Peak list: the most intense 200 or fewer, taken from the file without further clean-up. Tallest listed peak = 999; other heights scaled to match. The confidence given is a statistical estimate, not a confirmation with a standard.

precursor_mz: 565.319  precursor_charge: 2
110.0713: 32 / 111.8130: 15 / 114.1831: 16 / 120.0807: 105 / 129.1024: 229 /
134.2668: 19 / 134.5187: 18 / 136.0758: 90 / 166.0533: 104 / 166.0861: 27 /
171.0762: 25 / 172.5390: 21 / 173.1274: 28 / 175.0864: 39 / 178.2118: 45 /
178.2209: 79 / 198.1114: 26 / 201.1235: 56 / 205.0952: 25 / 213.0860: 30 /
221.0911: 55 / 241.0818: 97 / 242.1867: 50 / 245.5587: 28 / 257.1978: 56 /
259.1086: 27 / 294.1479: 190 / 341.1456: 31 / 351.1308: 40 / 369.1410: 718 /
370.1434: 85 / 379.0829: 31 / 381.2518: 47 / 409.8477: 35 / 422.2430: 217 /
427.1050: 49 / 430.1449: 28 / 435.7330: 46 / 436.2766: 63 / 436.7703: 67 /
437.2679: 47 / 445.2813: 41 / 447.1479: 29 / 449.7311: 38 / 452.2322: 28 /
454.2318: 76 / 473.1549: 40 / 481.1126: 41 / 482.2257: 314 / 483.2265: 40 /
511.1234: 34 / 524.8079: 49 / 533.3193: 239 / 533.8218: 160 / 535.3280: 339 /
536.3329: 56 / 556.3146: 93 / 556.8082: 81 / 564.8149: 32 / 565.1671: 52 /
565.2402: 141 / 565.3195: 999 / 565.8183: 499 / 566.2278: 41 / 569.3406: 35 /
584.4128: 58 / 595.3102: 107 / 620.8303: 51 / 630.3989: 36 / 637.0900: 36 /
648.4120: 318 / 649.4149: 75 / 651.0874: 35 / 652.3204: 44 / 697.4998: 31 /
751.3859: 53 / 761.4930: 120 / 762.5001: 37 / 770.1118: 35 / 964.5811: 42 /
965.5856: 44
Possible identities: {"[-17.0265]-QEQLLLKKM[+15.9949]": "high, 99%"}
Calculated monoisotopic mass: 1128.6213 Da
Intensity explained: 72%
Cleavages seen: 7 of 8
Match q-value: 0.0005
Source protein: Signal transducer and activator of transcription 1-alpha/beta (STAT1, P42224)
Location: 194-202
Neutral mass: 1128.623 Da
Interpreted peaks:
| m/z | ion |
|---|---|
| 166.0533 | y1 |
| 213.0860 | a2 |
| 241.0818 | b2 |
| 242.1867 | internal LK |
| 257.1978 | internal KK |
| 294.1479 | y2 |
| 341.1456 | a3 |
| 351.1308 | b3-18 |
| 369.1410 | b3 |
| 370.1434 | b3 13C |
| 381.2518 | y6(2+) |
| 422.2430 | y3 |
| 436.7703 | y7-17(2+) |
| 437.2679 | y7-17(2+) 13C |
| 445.2813 | y7(2+) |
| 454.2318 | a4 |
| 482.2257 | b4 |
| 483.2265 | b4 13C |
| 533.3193 | parent-64(2+) |
| 533.8218 | parent-64(2+) 13C |
| 535.3280 | y4 |
| 536.3329 | y4 13C |
| 556.3146 | parent-18(2+) |
| 556.8082 | parent-17(2+) |
| 565.3195 | parent(2+) |
| 565.8183 | parent(2+) 13C |
| 584.4128 | y5-64 |
| 595.3102 | b5 |
| 648.4120 | y5 |
| 649.4149 | y5 13C |
| 697.4998 | y6-64 |
| 761.4930 | y6 |
| 762.5001 | y6 13C |
| 964.5811 | b8 |
| 965.5856 | b8 13C |

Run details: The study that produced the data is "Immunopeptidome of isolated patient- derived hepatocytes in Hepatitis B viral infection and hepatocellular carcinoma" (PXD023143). Sample source (organism): Homo sapiens. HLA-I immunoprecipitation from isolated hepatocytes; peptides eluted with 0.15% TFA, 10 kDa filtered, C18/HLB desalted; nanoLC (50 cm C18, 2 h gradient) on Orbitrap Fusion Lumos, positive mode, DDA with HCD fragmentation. Sample details: extract: HLA-I bound peptides (immunoprecipitation). The peptides under study were measured in the absence of a protease digestion step. Instrument used: Orbitrap Fusion Lumos. Fragmentation used: HCD.